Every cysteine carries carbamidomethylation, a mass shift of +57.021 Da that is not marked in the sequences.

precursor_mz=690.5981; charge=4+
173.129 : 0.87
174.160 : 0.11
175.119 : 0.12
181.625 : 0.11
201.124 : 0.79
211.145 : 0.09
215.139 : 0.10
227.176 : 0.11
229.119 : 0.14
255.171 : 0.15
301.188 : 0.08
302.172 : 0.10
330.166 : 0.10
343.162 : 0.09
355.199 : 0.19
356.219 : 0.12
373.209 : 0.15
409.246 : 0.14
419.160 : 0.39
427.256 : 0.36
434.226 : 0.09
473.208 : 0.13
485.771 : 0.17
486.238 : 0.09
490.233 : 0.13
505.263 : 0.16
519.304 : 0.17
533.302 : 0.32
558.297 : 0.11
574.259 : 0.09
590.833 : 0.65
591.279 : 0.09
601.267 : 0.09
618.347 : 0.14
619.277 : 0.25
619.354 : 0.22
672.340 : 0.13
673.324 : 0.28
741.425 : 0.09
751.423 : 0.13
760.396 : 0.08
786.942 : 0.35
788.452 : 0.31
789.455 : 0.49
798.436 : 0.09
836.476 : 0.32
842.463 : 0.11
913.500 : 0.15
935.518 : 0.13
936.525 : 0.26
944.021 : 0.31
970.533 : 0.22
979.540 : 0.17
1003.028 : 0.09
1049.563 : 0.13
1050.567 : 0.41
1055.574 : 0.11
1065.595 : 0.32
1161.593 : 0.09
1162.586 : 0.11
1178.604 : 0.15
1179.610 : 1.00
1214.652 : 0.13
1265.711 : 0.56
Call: DINAYNGDEPTNKLPFPIIDDKNR - 90%
Molecular formula: C121H187N33O41; Theoretical neutral mass: 2758.3562 Da; Bonds covered: 7 of 23; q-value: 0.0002; Neutral mass: 2758.363 Da
Assignments:
173.129 : 0.87 <?>
174.160 : 0.11 <?>
175.119 : 0.12 <y1>
181.625 : 0.11 <?>
201.124 : 0.79 <a2>
211.145 : 0.09 <?>
215.139 : 0.10 <?>
227.176 : 0.11 <?>
229.119 : 0.14 <b2>
255.171 : 0.15 <?>
301.188 : 0.08 <?>
302.172 : 0.10 <?>
330.166 : 0.10 <?>
343.162 : 0.09 <b3>
355.199 : 0.19 <?>
356.219 : 0.12 <?>
373.209 : 0.15 <y9(3+)>
409.246 : 0.14 <?>
419.160 : 0.39 <?>
427.256 : 0.36 <?>
434.226 : 0.09 <?>
473.208 : 0.13 <?>
485.771 : 0.17 <y8(2+)>
486.238 : 0.09 <?>
490.233 : 0.13 <?>
505.263 : 0.16 <?>
519.304 : 0.17 <?>
533.302 : 0.32 <?>
558.297 : 0.11 <?>
574.259 : 0.09 <?>
590.833 : 0.65 <?>
591.279 : 0.09 <?>
601.267 : 0.09 <?>
618.347 : 0.14 <?>
619.277 : 0.25 <?>
619.354 : 0.22 <?>
672.340 : 0.13 <?>
673.324 : 0.28 <?>
741.425 : 0.09 <?>
751.423 : 0.13 <?>
760.396 : 0.08 <y6>
786.942 : 0.35 <?>
788.452 : 0.31 <?>
789.455 : 0.49 <?>
798.436 : 0.09 <?>
836.476 : 0.32 <?>
842.463 : 0.11 <?>
913.500 : 0.15 <?>
935.518 : 0.13 <?>
936.525 : 0.26 <?>
944.021 : 0.31 <?>
970.533 : 0.22 <y8>
979.540 : 0.17 <?>
1003.028 : 0.09 <?>
1049.563 : 0.13 <?>
1050.567 : 0.41 <?>
1055.574 : 0.11 <?>
1065.595 : 0.32 <?>
1161.593 : 0.09 <?>
1162.586 : 0.11 <?>
1178.604 : 0.15 <?>
1179.610 : 1.00 <?>
1214.652 : 0.13 <y10>
1265.711 : 0.56 <?>
Probably co-isolated: TVENFVALATGEK [z=2] - 330.166 = b3; 434.226 = y4; 505.263 = y5; 591.279 = b5; 618.347 = y6; 788.452 = y8; 935.518 = y9; 1049.563 = y10; 1178.604 = y11

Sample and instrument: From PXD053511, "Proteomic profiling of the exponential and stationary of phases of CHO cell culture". This one is from Cricetulus griseus. A non-antibody-producing CHO-K1GS cell line was grown in shake flasks to compare the proteome of exponential and stationary growth phases. Cells were harvested at 96 h (exponential, n = 4 flasks) and at 168 h (stationary, n = 4 flasks) after seeding. The sample: strain: CHO-K1GS (non-antibody producing); material: cell pellet; medium: CD FortiCHO with 4 mM L-glutamine; treatment: cycloheximide before harvest; dose: 100 µg/ml for 5 min; time: 96 h (exponential phase). Digestion of the proteins employed trypsin. Setup: Orbitrap Eclipse, HCD.